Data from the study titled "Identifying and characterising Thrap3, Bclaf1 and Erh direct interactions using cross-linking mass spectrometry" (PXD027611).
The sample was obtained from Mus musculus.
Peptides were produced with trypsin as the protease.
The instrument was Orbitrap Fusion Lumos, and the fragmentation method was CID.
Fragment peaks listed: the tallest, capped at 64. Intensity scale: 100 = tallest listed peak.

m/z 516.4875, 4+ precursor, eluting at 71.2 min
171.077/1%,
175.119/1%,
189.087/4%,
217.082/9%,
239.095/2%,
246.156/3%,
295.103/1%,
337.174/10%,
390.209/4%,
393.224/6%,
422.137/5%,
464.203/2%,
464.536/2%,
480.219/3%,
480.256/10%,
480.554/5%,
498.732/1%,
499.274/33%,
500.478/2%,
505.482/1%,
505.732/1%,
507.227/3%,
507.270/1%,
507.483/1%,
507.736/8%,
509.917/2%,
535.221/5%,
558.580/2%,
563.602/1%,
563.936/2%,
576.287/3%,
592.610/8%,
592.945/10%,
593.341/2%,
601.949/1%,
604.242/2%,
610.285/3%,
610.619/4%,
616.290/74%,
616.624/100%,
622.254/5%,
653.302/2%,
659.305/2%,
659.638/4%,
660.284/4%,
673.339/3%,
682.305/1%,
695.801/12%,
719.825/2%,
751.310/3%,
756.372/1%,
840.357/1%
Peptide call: SEASLHPVLMSEAPWNTR + a calcium ion in place of two protons (+37.947 Da) (site open) 90%
Source protein: Actin-like protein 6A (Actl6a, Q9Z2N8)
Location: 113-130
Peak assignments:
175.119  y1
390.209  y3
576.287  y4
673.339  y5
337.174  y5(2+)
719.825  y12(2+)
563.602  y14(3+)
592.610  y15(3+)
616.290  y16(3+)
659.305  y17(3+)
217.082  b2
660.284  b12(2+)
695.801  b13(2+)
189.087  a2
563.936  y14(3+)+i
592.945  y15(3+)+i
616.624  y16(3+)+i
659.638  y17(3+)+i